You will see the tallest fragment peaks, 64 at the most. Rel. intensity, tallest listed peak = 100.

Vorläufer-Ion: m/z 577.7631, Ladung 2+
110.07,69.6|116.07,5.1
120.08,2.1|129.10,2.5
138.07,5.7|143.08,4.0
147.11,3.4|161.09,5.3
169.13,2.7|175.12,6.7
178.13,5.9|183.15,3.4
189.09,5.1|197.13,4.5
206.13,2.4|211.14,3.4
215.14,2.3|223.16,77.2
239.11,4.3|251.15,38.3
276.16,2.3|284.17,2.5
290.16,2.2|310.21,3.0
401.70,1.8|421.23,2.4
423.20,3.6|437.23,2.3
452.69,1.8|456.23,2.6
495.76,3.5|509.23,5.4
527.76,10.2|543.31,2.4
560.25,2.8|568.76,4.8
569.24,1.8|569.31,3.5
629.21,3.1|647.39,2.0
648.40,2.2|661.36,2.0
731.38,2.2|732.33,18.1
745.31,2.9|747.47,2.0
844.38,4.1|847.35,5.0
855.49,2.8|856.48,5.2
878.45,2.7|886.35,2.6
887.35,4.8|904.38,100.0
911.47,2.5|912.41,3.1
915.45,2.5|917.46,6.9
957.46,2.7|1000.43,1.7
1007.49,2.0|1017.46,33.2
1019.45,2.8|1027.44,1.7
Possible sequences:
1) HIGDGC[Methylthio]HLTR, probability 0.99
Modifications: methylthio (MMTS) blocking on C6; Molecular formula: C46H75N17O14S2; Calculated monoisotopic mass: 1153.5121 Da; Mass error: -0.4 ppm; Intensity explained: 73%; Cleavages seen: 7 of 9; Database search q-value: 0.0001; Protein: Thiol S-methyltransferase TMT1B (Tmt1b, Q562C4); Position in protein: 197-206; Organism: Rattus norvegicus
Fragment matches: 904.38 y8, 223.16 a2, 110.07 imm(H), 251.15 b2, 1017.46 y9, 732.33 y6, 175.12 y1, 509.23 y9^2, 847.35 y7, 568.76 precursor-18^2, 887.35 y8-17, 197.13 internal LT-18, 423.20 b4, 629.21 b6, 886.35 y8-18, 276.16 y2, 215.14 internal LT, 290.16 b3-18, 452.69 y8^2, 569.24 precursor-17^2, 1000.43 y9-17

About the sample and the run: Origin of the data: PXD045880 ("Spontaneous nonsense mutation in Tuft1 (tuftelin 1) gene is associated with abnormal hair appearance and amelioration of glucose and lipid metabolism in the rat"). Derived from Rattus norvegicus. The sample: strain: BXH6 recombinant inbred; material: liver; genotype: Tuft1 nonsense mutant. Digestion was done with trypsin. How were the spectra acquired? On Orbitrap Exploris 480, using HCD.